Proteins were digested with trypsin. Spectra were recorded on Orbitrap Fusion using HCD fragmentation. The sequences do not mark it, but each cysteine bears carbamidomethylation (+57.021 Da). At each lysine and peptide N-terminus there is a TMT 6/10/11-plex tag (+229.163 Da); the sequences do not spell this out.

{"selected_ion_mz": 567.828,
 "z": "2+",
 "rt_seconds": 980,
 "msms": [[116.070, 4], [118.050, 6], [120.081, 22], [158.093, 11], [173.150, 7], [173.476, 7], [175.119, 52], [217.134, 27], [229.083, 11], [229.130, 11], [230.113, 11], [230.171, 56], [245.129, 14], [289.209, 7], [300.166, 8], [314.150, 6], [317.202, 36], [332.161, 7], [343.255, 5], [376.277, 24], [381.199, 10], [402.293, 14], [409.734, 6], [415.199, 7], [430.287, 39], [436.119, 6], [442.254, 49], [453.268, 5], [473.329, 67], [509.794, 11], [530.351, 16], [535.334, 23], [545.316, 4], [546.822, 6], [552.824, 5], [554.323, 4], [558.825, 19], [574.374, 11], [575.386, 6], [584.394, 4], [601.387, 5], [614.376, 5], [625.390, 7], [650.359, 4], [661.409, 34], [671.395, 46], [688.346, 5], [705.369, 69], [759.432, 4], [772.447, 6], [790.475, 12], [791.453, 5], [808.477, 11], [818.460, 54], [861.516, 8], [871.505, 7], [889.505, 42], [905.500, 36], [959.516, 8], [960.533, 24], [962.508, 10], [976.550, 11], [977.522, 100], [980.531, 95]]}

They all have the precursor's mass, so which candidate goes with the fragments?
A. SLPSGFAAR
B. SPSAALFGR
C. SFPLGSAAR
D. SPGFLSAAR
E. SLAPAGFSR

It's A: SLPSGFAAR. The number of matched b and y ions is 10 for A, 5 for B, 7 for C, 6 for D and 7 for E.

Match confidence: almost certain, 99%
Peak assignments: 120.081: F immonium, 158.093: y1-NH3, 175.119: y1, 229.130: y2-NH3, 230.171: tag ion, 289.209: a1, 300.166: y3-NH3, 317.202: b1, 402.293: a2, 409.734: y8^2+, 430.287: b2, 558.825: precursor-H2O^2+, 614.376: b4, 671.395: b5, 688.346: y7-NH3, 705.369: y7, 818.460: b6, 871.505: b7-H2O, 889.505: b7, 960.533: b8